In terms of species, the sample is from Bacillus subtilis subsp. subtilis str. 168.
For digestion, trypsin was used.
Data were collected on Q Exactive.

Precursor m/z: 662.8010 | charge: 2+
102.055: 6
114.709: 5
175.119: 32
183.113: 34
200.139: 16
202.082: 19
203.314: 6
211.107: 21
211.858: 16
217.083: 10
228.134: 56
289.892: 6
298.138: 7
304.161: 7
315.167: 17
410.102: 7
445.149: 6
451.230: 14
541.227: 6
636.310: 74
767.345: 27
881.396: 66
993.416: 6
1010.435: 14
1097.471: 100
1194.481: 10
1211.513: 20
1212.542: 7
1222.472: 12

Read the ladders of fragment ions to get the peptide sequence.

The precursor sits at m/z 662.8010 with charge 2+, so the neutral mass is 1323.587 Da.

Reading the y ions from the C-terminus, with water plus a proton (19.018) as the start:
y1 175.119: +156.101 = R
y2 304.161: +129.042 = E
y3 451.230: +147.069 = F
y5 636.310: +185.080 = a gap (could be A + N, or G + Q, in either order)
y6 767.345: +131.035 = M
y7 881.396: +114.051 = N
y8 1010.435: +129.039 = E
y9 1097.471: +87.036 = S
y10 1211.513: +114.042 = N
From: last y ion; to: whole peptide (MH+); difference: 113.08 = L/I

b series, read from the N-terminus, beginning at a proton (1.007):
b2 228.134: +227.127 = a gap (could be A + R, or L/I + N, or Q + V, in either order)
b3 315.167: +87.033 = S

Together the steps give LNSENM(185.080 Da)FER, with each open stretch written as its mass. Read L as L or I.

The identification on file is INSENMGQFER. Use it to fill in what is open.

Gap 185.080 -> GQ (185.080)
Total: 1323.588 Da calculated, 1323.587 Da from the precursor.

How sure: 99%
Fragment matches: E immonium 102.055, y1 175.119, a2 200.139, int(NS) 202.082, b2-NH3 211.107, int(SE) 217.083, b2 228.134, b3-NH3 298.138, y2 304.161, b3 315.167, y3 451.230, b5-NH3 541.227, y5 636.310, y6 767.345, y7 881.396, y8-NH3 993.416, y8 1010.435, y9 1097.471, y10-NH3 1194.481, y10 1211.513